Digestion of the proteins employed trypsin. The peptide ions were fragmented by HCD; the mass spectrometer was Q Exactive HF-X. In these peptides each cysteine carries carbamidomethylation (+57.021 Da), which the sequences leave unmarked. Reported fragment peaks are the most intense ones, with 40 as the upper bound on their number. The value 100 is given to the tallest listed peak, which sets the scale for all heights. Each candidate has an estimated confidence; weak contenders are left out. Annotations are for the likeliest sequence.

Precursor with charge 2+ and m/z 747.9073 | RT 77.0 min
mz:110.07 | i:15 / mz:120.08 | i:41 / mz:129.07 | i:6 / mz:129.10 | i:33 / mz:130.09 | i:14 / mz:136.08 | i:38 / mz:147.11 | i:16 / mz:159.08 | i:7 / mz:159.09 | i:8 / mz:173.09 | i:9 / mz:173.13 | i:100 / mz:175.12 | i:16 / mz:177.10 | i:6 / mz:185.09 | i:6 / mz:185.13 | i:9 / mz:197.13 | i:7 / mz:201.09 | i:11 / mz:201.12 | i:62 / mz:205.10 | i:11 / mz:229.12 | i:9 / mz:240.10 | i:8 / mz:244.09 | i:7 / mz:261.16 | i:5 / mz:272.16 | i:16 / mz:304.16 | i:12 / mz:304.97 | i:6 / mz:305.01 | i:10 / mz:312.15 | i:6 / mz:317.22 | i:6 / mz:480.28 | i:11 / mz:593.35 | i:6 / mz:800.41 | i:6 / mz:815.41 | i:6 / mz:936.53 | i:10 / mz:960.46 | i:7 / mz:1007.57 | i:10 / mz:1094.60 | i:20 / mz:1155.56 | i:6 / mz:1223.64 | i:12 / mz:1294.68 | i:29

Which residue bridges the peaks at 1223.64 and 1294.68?
The match is alanine (A): gap 71.04, residue mass 71.04.

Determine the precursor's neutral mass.
Computed: 1493.800 Da. Method: (m/z − 1.00728) × 2.

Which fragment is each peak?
{"147.11": "y1 +K", "317.22": "y3 +AV", "480.28": "y4 +Y", "593.35": "y5 +L", "936.53": "y8 +TEL", "1007.57": "y9 +A", "1094.60": "y10 +S", "1223.64": "y11 +E", "1294.68": "y12 +A", "201.12": "b2 +TV", "272.16": "b3 +A", "129.10": "y1-H2O", "130.09": "y1-NH3", "173.13": "a2", "159.08": "internal SA", "173.09": "internal AT", "201.09": "internal AE", "136.08": "immonium Y"}

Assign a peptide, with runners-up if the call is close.
TVAESATELLYAVK (high, 99%)

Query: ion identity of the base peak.
The peak at m/z 173.13 is a2: the first 2 residues (TV), charge 1+, minus CO.

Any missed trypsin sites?
No missed cleavages.